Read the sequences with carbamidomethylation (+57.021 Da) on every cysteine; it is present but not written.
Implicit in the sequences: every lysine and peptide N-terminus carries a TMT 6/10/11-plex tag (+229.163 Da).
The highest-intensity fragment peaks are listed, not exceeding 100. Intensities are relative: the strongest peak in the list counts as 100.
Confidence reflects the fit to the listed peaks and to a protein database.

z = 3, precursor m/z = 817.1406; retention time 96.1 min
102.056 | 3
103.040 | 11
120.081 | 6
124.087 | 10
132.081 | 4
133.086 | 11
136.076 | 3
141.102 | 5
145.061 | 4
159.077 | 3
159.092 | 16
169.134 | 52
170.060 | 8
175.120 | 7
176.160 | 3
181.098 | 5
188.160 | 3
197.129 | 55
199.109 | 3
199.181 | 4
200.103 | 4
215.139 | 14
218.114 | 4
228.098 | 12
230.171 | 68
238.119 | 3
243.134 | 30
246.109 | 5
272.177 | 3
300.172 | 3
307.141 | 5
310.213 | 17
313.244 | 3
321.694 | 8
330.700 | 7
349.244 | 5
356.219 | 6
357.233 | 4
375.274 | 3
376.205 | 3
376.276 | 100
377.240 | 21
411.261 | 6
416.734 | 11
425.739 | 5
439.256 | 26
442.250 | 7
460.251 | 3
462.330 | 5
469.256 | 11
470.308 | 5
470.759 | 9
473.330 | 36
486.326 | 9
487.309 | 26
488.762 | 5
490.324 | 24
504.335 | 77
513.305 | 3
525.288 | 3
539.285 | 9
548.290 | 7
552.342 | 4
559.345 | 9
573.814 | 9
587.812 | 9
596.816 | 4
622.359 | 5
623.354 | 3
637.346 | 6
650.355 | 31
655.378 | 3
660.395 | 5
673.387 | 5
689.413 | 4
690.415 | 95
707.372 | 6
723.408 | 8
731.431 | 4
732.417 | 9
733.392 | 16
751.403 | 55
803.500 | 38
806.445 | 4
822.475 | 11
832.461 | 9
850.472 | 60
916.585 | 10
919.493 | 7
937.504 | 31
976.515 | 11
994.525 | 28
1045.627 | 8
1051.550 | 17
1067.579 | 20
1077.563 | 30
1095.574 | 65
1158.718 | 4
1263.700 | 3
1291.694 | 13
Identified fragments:
y1 +K 376.28
y2 +Q 504.34
y3 +W 690.42
y4 +I 803.50
y5 +I 916.59
y6 +E 1045.63
y7 +I 1158.72
b1 +F 377.24
b2 +L 490.32
b3 +C 650.36
b4 +T 751.40
b5 +V 850.47
b6 +S 937.50
b7 +G 994.53
b8 +T 1095.57
b10 +PV 1291.69
y2-18 486.33
y2-17 487.31
y3-17 673.39
b4-18 733.39
b5-18 832.46
b6-18 919.49
b7-18 976.52
b8-18 1077.56
a1 349.24
a2 462.33
a3 622.36
a4 723.41
a5 822.48
a8 1067.58
a10 1263.70
SG internal 145.06
GT internal 159.08
PV-28 internal 169.13
TP-18 internal 181.10
PV internal 197.13
TP internal 199.11
IE-28 internal 215.14
SGT-18 internal 228.10
IE internal 243.13
SGT internal 246.11
IW-28 internal 272.18
IW internal 300.17
PVI internal 310.21
IEI internal 356.22
TPVI internal 411.26
PVIE internal 439.26
PVIEI internal 552.34
immonium E 102.06
immonium F 120.08
immonium W 159.09
intact tag 230.17
Likeliest peptide: FLCTVSGTPVIEIIWQK
Probability: 0.99
Other contenders: none close
PTMs: only the fixed ones; Chemical formula: C109[13C]8H187N23[15N]2O29S; Calculated mass: 2448.3856 Da; Share of listed intensity explained: 79%; Bonds covered: 15 of 16; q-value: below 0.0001; Source protein: Titin (Ttn, A2ASS6); Precursor neutral mass: 2448.400 Da; Order taken from the database: P9-V10

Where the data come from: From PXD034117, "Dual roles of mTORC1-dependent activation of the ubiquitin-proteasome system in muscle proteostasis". The analysed material came from Mus musculus. Experimental condition: material: skeletal muscle. Proteins were cut into peptides with trypsin. MS instrument: Q Exactive HF.